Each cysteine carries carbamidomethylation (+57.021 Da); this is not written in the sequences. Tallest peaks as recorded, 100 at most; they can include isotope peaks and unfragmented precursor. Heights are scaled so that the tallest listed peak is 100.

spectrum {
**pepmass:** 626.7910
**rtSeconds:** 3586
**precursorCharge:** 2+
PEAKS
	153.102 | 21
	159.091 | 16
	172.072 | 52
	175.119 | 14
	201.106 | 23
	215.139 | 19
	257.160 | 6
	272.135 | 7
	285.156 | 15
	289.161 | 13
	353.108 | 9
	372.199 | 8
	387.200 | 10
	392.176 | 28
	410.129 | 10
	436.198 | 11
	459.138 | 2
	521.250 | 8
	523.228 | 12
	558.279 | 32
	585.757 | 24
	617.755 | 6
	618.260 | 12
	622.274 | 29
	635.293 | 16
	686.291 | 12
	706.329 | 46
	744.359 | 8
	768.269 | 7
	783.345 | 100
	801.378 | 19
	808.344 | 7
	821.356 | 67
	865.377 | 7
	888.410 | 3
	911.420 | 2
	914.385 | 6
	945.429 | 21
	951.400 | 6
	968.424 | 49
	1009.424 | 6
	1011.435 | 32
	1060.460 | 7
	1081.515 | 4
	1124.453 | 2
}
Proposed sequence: GNLFDANTMNR
Match confidence: near certain, 99%
Source protein: Apolipoprotein B-100 (LOC106571178, A0A1S3M854)
Protein positions: 1697-1707
Observed mass: 1251.567 Da
Ion assignments: 172.072 is b2 | 175.119 is y1 | 257.160 is a3 | 272.135 is y2-NH3 | 285.156 is b3 | 289.161 is y2 | 521.250 is y4 | 635.293 is y5 | 706.329 is y6 | 821.356 is y7 | 951.400 is y8-NH3 | 968.424 is y8 | 1060.460 is b10-H2O | 1081.515 is y9
Another precursor seems to contribute: QDGSGWWM[Oxidation]NR, 2+, precursor 626.76. Ions: 436.198 is y3 | 622.274 is y4 | 865.377 is y6 | 1009.424 is y8 | 1124.453 is y9

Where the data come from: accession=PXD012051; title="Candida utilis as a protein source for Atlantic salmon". The sample is from Salmo salar. Experimental condition: material: blood plasma. Cleavage enzyme: trypsin. Acquisition was done on Q Exactive.